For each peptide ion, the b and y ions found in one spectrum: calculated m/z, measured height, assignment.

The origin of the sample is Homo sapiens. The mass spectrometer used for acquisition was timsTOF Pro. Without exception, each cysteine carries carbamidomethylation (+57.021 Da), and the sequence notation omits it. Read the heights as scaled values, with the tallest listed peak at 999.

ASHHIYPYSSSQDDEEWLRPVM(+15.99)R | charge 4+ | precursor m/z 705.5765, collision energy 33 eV
296.135 299 b_3
337.692 494 y_5²⁺
355.174 505 b_6²⁺
403.701 562 b_7²⁺
433.194 431 b_4
485.233 299 b_8²⁺
487.274 212 y_7²⁺
518.276 304 y_4
528.749 390 b_9²⁺
546.278 999 b_5
551.795 609 y_8²⁺
572.265 276 b_10²⁺
616.316 442 y_9²⁺
673.830 735 y_10²⁺
709.342 763 b_6
731.343 649 y_11²⁺
737.323 253 b_13²⁺
787.461 201 y_6
795.372 379 y_12²⁺
806.394 75 b_7
838.888 270 y_13²⁺
882.404 373 y_14²⁺
925.921 425 y_15²⁺
969.458 299 b_8
1007.452 425 y_16²⁺
1055.979 459 y_17²⁺
1056.490 75 b_9
1137.510 264 y_18²⁺
1230.554 207 b_11

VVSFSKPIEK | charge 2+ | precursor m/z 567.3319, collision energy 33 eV
276.155 838 y_2
389.239 477 y_3
486.292 999 y_4
614.387 451 y_5
701.419 200 y_6
848.488 774 y_7
858.508 168 b_8
935.520 760 y_8
987.551 451 b_9
1034.588 232 y_9

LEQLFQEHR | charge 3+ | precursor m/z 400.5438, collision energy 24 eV
312.178 327 y_2
371.193 100 b_3
441.220 354 y_3
569.279 745 y_4
716.347 999 y_5
829.432 263 y_6